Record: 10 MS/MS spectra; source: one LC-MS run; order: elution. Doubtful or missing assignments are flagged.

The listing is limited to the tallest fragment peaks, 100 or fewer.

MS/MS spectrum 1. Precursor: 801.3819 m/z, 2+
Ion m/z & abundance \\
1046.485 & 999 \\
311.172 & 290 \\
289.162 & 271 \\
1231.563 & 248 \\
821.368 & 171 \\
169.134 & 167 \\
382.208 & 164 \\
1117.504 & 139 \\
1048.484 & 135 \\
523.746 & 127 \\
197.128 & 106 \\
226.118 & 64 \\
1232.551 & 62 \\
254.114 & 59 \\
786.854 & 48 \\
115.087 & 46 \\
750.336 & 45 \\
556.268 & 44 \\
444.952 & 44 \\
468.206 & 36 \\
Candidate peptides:
- SSPVNAPQASTASDNR (0.90)
Calculated mass: 1600.7441 Da
Fragment annotation:
y10+: 1046.49
PVN internal: 311.17
y2+: 289.16
y12+: 1231.56
y8+: 821.37
PV-CO internal: 169.13
PVNA internal: 382.21
y10++: 523.75
PV internal: 197.13
PQ internal: 226.12
b3-H2O+: 254.11
y7+: 750.34
b6+: 556.27
b5-NH3+: 468.21

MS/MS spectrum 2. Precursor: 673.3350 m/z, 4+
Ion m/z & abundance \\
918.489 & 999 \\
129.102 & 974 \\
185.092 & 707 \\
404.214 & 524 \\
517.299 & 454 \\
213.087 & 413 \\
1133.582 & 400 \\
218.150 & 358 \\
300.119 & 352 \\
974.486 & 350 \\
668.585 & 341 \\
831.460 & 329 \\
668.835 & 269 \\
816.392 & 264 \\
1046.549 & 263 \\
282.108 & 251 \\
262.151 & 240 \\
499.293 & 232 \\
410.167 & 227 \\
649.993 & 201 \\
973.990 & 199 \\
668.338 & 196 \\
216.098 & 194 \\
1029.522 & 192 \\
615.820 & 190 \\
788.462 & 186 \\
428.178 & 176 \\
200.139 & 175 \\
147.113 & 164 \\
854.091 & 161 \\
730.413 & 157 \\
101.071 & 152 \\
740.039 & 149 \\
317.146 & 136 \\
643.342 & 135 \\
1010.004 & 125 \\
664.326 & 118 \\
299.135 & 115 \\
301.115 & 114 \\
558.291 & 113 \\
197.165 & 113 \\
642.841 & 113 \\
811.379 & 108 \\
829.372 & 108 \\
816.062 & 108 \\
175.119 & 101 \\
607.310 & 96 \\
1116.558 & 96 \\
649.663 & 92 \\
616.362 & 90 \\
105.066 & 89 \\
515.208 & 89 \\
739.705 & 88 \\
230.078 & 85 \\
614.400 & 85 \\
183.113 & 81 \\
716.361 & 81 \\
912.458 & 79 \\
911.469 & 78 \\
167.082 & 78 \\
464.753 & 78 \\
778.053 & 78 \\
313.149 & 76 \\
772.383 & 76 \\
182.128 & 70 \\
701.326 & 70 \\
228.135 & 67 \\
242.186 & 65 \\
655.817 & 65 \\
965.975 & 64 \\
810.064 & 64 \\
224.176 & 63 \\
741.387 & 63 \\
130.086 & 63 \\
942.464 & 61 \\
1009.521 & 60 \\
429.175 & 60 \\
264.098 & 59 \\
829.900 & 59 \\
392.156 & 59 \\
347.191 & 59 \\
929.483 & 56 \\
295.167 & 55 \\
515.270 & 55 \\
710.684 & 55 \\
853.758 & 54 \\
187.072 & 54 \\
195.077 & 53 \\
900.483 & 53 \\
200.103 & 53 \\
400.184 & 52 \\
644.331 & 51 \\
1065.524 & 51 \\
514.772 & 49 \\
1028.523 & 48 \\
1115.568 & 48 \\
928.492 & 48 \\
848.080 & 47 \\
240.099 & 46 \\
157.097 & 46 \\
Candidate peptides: none found

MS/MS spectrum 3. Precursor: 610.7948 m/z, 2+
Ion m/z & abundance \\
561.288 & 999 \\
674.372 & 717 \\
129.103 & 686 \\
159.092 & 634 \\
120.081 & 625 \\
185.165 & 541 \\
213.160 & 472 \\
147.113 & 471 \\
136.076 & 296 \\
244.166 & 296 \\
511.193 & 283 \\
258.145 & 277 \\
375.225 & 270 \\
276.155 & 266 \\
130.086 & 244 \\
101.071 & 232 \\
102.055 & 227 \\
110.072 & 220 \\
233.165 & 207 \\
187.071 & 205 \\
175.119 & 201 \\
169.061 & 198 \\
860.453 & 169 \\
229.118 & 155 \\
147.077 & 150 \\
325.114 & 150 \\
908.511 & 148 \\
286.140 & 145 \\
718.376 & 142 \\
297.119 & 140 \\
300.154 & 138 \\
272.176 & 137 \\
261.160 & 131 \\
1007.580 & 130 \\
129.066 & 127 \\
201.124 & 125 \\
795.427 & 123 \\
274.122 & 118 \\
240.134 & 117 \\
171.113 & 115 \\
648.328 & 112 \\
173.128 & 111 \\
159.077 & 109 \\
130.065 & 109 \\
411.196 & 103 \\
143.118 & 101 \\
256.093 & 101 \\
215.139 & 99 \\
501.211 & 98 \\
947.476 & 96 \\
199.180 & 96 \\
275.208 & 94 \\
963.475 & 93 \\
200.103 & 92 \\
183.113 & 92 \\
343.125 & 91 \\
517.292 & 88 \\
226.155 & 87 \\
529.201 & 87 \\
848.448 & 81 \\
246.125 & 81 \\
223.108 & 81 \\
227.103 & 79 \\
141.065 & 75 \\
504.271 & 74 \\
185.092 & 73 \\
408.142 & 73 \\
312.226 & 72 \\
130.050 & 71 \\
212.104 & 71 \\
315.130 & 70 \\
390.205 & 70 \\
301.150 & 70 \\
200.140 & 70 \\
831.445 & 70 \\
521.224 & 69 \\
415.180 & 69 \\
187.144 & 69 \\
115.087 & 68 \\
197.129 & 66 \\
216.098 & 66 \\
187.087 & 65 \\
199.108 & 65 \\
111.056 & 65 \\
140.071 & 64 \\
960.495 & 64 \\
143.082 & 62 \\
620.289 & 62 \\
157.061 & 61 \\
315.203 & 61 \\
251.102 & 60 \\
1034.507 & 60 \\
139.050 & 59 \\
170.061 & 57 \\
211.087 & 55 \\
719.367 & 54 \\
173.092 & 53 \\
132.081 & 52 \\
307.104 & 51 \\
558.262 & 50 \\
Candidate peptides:
- EGKEEMQLEK (0.60)
- anything else (0.40)
Fragment annotation:
y1-H2O+: 129.10
y1+: 147.11
y2-H2O+: 258.15
y2+: 276.16
y1-NH3+: 130.09
immonium Q: 101.07
a1+: 102.06
b2+: 187.07
b2-H2O+: 169.06
y5+: 648.33
a2+: 159.08
y4+: 517.29
y8+: 1034.51

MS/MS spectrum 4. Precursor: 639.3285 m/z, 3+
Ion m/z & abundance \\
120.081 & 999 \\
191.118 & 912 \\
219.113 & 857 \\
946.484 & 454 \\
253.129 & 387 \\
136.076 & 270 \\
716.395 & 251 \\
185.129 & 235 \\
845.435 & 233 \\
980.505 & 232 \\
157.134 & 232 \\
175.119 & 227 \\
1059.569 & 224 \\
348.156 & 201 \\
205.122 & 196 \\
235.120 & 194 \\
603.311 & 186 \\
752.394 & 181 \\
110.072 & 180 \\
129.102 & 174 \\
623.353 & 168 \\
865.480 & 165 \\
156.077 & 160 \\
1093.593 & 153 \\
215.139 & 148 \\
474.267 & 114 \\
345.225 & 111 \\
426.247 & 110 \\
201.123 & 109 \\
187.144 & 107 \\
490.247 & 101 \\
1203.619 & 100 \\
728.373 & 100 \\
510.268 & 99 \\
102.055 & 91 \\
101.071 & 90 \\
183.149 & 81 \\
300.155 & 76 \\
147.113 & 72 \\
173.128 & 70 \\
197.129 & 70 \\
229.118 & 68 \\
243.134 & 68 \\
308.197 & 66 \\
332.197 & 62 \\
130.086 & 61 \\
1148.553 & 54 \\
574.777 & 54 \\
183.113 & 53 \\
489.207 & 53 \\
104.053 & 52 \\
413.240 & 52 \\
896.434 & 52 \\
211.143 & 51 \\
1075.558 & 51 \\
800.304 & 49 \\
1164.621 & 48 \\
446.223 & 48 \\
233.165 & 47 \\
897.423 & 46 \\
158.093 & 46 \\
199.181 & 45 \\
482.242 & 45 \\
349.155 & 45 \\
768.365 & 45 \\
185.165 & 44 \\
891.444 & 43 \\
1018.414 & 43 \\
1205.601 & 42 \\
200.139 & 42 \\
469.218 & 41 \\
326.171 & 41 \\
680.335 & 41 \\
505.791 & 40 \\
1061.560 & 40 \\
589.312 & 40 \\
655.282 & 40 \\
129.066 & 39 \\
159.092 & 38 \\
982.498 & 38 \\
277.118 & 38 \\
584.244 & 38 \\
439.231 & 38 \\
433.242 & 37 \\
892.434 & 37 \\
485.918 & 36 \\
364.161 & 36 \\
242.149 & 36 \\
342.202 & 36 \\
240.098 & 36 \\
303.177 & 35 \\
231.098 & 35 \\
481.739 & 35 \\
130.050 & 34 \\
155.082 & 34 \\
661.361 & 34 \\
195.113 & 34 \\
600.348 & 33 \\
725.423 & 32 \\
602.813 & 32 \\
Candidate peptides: not identified

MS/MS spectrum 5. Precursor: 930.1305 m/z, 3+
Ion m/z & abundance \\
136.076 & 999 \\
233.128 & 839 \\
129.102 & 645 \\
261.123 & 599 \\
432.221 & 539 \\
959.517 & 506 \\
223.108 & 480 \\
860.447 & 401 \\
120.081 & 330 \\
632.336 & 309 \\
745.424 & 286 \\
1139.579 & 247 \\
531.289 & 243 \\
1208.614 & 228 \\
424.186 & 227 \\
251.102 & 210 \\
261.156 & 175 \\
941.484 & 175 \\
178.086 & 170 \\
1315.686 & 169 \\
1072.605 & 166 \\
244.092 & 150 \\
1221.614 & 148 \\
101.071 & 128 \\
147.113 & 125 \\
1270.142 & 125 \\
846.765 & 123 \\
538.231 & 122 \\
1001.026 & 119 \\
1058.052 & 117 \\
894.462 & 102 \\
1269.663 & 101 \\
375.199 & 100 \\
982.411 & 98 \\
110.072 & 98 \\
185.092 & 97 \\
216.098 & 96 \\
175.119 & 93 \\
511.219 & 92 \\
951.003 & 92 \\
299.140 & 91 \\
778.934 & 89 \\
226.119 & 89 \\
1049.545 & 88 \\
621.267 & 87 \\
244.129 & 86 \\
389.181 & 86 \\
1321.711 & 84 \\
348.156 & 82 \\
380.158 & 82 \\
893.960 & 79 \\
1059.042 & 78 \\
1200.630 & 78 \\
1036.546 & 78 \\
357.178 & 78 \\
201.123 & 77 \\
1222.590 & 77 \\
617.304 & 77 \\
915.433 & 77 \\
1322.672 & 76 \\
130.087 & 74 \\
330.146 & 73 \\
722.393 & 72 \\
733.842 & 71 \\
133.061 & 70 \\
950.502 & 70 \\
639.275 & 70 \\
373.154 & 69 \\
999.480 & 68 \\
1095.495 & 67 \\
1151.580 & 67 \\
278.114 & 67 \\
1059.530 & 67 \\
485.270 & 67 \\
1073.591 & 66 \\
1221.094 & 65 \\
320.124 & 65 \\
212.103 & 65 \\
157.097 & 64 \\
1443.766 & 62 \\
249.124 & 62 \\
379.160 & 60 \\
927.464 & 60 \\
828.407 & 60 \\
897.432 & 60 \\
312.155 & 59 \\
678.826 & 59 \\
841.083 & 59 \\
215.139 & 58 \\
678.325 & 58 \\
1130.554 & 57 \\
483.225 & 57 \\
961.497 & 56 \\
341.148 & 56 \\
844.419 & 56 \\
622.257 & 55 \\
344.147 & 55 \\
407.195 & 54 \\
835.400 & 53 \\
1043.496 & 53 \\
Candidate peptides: no reliable match

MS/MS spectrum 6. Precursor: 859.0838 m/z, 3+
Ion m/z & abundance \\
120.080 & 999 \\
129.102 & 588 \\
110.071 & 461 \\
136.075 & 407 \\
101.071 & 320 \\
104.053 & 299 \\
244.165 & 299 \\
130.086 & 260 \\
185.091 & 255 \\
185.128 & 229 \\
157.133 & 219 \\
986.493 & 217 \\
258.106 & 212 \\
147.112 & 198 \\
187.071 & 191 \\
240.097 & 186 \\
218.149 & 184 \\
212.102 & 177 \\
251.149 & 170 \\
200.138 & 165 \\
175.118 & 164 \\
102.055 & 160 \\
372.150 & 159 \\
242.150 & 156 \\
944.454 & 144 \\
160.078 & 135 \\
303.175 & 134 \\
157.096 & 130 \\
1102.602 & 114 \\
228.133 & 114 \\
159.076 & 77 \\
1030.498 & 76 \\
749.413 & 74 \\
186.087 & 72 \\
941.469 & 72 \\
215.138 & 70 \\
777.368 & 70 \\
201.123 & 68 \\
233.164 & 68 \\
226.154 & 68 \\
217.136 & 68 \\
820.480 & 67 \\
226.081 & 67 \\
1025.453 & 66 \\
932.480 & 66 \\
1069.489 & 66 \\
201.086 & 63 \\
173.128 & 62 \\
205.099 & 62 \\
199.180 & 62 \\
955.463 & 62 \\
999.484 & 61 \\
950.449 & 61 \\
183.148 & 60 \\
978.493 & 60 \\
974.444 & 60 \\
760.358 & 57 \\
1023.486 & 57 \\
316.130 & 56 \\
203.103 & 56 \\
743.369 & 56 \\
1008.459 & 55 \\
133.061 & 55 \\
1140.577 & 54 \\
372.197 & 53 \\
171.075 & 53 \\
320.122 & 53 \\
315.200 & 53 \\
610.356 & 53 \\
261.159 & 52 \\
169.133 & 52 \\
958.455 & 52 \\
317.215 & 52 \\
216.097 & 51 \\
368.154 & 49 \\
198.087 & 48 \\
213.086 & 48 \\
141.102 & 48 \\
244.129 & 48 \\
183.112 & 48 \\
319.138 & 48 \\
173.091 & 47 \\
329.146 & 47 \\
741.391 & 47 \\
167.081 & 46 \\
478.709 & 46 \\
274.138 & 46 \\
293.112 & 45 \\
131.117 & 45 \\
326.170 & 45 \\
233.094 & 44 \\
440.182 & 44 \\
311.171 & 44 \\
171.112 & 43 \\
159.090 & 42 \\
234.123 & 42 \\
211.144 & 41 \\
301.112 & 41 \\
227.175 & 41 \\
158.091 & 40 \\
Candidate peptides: no peptide assigned

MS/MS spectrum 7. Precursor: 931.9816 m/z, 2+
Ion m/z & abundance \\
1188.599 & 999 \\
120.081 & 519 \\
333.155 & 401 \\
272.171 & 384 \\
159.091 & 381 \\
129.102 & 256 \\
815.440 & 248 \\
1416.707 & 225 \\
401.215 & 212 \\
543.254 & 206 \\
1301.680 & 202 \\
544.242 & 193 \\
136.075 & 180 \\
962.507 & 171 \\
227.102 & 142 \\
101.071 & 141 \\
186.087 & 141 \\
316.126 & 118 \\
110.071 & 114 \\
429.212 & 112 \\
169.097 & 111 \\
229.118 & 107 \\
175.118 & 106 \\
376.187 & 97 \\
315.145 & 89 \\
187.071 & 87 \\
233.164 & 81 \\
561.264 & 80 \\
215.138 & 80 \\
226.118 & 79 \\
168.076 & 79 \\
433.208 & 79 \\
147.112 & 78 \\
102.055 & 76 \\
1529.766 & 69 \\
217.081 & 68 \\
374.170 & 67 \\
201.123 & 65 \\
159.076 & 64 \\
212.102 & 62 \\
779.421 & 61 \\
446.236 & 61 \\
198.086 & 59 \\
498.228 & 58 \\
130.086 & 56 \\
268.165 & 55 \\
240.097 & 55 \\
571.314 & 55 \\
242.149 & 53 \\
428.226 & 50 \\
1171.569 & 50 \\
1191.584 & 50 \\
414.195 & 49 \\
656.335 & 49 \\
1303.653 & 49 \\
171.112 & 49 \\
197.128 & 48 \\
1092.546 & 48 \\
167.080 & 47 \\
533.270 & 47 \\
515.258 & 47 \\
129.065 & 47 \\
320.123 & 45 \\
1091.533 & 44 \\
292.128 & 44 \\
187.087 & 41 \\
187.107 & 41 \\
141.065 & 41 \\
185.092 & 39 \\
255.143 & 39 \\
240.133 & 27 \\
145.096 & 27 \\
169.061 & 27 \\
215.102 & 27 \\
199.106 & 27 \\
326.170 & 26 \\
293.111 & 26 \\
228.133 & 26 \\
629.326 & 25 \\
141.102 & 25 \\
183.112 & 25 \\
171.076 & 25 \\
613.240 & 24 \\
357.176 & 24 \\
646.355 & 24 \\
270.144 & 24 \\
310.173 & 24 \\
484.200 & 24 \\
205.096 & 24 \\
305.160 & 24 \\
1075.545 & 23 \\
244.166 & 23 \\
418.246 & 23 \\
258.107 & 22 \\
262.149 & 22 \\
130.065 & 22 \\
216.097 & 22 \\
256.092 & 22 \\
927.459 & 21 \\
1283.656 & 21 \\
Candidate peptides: none found

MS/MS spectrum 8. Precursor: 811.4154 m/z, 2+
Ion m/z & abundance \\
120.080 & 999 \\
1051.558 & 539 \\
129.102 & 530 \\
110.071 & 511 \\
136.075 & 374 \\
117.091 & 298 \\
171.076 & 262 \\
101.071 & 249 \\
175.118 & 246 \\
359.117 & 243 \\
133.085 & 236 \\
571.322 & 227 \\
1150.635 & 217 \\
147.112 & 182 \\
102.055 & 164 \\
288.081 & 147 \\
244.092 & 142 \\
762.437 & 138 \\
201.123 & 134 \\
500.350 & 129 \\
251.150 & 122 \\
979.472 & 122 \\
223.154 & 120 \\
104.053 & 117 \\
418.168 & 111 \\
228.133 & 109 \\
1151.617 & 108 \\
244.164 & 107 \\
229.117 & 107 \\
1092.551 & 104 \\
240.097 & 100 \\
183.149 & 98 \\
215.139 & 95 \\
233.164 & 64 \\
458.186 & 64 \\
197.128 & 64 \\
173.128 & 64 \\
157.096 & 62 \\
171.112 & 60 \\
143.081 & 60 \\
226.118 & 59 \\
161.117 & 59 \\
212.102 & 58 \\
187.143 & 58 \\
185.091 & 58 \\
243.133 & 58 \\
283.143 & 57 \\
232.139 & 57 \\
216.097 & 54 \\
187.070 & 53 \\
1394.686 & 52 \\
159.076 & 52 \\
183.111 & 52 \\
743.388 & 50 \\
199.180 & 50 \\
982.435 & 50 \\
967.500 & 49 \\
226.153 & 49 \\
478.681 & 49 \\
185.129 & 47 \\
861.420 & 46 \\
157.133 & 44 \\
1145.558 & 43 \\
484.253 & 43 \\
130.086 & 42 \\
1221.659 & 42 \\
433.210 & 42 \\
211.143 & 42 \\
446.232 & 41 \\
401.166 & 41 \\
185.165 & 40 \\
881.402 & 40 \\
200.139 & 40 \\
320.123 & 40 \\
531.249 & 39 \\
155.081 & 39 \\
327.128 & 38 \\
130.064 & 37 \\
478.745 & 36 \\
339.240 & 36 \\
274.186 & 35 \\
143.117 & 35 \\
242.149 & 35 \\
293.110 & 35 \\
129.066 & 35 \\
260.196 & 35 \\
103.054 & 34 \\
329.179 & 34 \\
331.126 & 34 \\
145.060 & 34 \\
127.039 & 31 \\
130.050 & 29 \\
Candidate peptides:
- IDGDAVGTMFDLLVR (0.90)
Calculated mass: 1620.8181 Da
Fragment annotation:
immonium F: 120.08
y9+: 1051.56
y1+: 175.12
DGDA internal: 359.12
y10+: 1150.64
DGD internal: 288.08
GDA internal: 244.09
a2+: 201.12
y4+: 500.35
immonium M: 104.05
AVG internal: 228.13
b2+: 229.12
y11+: 1221.66
b4+: 401.17
y2+: 274.19
AVGT internal: 329.18

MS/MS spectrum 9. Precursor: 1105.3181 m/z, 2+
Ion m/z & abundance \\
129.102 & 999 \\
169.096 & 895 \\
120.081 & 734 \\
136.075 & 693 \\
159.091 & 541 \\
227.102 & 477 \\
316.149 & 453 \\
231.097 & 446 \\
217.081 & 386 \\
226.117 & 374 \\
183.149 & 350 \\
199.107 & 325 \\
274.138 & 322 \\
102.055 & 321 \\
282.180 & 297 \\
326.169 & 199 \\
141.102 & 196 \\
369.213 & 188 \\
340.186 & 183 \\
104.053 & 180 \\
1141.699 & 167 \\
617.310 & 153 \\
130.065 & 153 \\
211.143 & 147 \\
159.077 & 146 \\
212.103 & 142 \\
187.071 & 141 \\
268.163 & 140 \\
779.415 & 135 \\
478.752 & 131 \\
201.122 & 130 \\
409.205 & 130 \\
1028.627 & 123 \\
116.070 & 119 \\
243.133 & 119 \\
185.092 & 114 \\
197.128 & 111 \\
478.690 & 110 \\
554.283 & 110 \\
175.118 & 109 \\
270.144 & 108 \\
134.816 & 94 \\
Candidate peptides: unassigned

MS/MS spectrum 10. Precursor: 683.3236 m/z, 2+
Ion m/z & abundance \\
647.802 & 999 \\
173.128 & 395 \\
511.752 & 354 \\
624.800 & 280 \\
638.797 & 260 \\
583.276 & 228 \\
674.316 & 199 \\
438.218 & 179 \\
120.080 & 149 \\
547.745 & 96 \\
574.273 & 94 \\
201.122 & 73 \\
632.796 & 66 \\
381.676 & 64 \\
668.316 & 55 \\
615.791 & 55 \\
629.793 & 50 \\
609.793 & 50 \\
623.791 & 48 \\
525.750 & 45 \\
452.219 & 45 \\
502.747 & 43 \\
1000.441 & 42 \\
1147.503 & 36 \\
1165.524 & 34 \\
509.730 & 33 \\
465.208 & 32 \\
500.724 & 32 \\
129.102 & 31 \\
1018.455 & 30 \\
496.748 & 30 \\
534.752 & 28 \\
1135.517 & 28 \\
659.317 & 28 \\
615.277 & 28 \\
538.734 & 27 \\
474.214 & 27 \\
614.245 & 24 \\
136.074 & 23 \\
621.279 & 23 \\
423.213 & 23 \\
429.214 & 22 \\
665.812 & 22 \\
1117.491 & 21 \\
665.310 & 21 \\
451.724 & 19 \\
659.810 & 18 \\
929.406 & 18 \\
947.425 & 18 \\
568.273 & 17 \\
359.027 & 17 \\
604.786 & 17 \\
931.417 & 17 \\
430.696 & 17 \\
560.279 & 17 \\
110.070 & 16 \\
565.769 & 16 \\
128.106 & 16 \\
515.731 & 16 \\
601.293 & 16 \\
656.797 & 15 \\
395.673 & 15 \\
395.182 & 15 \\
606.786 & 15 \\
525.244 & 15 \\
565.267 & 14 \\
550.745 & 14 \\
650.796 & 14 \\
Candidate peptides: no confident match

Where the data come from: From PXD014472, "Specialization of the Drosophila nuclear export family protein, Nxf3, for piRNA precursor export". The sample under study is from Drosophila melanogaster. The sample: strain: w1118; material: ovary; genotype: wild type (control); time: 3-5 days old; treatment: Nxf3 immunoprecipitation; extract: anti-Nxf3 immunoprecipitate, on-bead trypsin digest. The protease here was trypsin. Note that the data were acquired on Q Exactive HF with HCD fragmentation.